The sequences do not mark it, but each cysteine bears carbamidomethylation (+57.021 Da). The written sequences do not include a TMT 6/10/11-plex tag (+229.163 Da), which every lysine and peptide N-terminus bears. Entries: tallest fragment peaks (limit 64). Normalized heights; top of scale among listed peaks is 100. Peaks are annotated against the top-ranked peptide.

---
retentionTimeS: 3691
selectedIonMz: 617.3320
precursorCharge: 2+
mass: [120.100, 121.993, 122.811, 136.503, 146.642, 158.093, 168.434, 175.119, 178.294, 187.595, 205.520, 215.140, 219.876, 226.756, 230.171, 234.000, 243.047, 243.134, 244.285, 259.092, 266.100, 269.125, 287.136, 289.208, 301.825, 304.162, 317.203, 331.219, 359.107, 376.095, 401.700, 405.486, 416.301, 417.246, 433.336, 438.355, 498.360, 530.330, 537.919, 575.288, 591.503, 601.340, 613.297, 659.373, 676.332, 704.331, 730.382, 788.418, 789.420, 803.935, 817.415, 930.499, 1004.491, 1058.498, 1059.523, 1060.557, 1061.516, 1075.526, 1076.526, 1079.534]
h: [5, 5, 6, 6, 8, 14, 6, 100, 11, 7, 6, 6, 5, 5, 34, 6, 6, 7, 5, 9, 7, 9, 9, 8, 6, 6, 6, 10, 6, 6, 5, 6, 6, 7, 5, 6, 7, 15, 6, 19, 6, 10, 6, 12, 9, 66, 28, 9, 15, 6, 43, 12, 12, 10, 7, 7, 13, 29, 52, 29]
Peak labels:
mz,ion
175.12,y1
704.33,b4
817.42,b5
230.17,intact tag
575.29,b3
789.42,a5
530.33,y4
158.09,y1-NH3
659.37,y5
930.50,b6
788.42,y6
259.09,EE internal
287.14,y2-NH3
676.33,a4
289.21,a1
417.25,y3
243.13,EL internal
317.20,b1
304.16,y2
215.14,EL-CO internal
Matches:
  SEEELLER, very high
Elemental formula: C49[13C]4H89N12[15N]O20
Calculated mass: 1232.6451 Da
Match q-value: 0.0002
Source protein: SH3 and PX domain-containing protein 2B (Sh3pxd2b, A2AAY5)
Residues: 532-539
Observed mass: 1232.649 Da
Residues the ladder does not order: none

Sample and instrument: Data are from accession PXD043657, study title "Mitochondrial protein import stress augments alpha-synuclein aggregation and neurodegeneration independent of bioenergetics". The sample was sourced from Mus musculus. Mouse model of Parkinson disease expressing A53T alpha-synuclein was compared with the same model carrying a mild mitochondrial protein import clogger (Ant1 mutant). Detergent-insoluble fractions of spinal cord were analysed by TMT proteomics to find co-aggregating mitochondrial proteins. Sample conditions: material: spinal cord, Triton X-100 insoluble fraction; extract: 0.5% Triton X-100 insoluble fraction. The digesting enzyme was trypsin. The instrument in this experiment was Orbitrap Fusion Lumos.